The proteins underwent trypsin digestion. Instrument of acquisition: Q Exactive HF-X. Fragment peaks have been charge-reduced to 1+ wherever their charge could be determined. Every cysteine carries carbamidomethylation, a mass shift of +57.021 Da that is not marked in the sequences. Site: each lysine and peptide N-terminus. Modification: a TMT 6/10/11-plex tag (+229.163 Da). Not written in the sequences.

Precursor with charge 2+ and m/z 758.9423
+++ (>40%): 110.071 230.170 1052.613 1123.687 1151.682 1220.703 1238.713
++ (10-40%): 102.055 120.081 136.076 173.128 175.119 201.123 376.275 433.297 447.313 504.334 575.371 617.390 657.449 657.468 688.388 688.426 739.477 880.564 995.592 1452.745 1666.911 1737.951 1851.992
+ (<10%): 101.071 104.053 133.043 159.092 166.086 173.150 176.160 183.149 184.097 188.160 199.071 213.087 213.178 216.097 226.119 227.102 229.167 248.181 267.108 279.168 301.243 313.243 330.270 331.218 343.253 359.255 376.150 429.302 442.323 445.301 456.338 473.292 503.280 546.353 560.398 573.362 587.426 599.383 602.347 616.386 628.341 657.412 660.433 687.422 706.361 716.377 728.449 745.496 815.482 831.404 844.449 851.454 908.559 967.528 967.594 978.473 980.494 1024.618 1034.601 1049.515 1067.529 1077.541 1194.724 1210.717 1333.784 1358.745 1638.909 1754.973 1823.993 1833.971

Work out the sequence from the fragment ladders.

The neutral mass is 1515.870 Da for the 2+ precursor at m/z 758.9423.

b series, reading in from the N-terminus, initial value a proton (1.007):
b1 587.426: +586.419 = K(+229.16) with the terminal +229.16
b3 745.496: +158.070 = maybe A + S, or G + T; order not shown
b4 908.559: +163.063 = Y
b5 995.592: +87.033 = S
b6 1052.613: +57.021 = G
b7 1151.682: +99.069 = V
b8 1238.713: +87.031 = S
Beyond the last b ion, up to the whole peptide (MH+, less water): 260.15 = maybe F + L/I; order not shown

Together the steps give K[gap 158.070]YSGVS[gap 260.15], with each open stretch written as its mass.

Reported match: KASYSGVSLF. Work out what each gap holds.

158.070: AS, 158.069 by calculation
260.15: LF, 260.152 by calculation
Peptide mass: 1515.870 Da (calculated).

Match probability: 99%
Marked peaks: imm F at 120.081; imm Y at 136.076; y1 at 166.086; whole tag at 230.170; y2 at 279.168; b1 at 587.426; b3 at 745.496; a4 at 880.564; b4 at 908.559; a5 at 967.594; b5 at 995.592; a6 at 1024.618; b6-18 at 1034.601; b6 at 1052.613; a7 at 1123.687; b7 at 1151.682; a8 at 1210.717; b8-18 at 1220.703; b8 at 1238.713; b9-18 at 1333.784